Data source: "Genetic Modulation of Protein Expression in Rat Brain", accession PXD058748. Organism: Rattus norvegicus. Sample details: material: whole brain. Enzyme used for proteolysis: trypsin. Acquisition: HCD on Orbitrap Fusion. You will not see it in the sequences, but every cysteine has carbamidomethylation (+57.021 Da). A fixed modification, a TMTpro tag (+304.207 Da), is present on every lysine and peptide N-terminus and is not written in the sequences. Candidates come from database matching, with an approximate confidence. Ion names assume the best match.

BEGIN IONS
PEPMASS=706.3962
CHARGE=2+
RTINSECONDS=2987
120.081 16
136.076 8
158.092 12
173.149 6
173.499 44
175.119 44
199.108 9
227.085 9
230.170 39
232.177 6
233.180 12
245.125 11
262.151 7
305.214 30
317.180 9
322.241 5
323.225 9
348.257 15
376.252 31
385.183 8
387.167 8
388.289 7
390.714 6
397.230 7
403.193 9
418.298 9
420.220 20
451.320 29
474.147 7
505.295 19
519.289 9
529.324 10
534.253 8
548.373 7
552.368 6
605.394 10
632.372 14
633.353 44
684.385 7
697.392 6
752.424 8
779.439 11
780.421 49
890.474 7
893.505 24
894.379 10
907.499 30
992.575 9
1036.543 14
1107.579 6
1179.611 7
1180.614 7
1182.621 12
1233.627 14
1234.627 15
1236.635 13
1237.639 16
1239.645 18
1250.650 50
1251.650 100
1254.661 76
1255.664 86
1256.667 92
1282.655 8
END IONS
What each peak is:
y1: 175.12
y2: 262.15
y4: 420.22
y5: 519.29
y6: 632.37
y7: 779.44
y8: 907.50
y9: 1036.54
b1: 376.25
b2: 505.30
b3: 633.35
b4: 780.42
b5: 893.51
b6: 992.58
y1-NH3: 158.09
y2-NH3: 245.13
y4-NH3: 403.19
y8-NH3: 890.47
a1: 348.26
a4: 752.42
prec-H2O 2+: 697.39
imm. F: 120.08
tag ion: 305.21
Proposed sequence: AEQFLVGTSR, probability 0.99
PTMs: only the fixed ones
Formula: C56[13C]7H103N15[15N]2O19
Monoisotopic mass: 1410.7792 Da
Explained intensity: 35%
Bond coverage: 8 of 9
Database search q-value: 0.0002
Protein's organism: Rattus norvegicus
Neutral mass: 1410.778 Da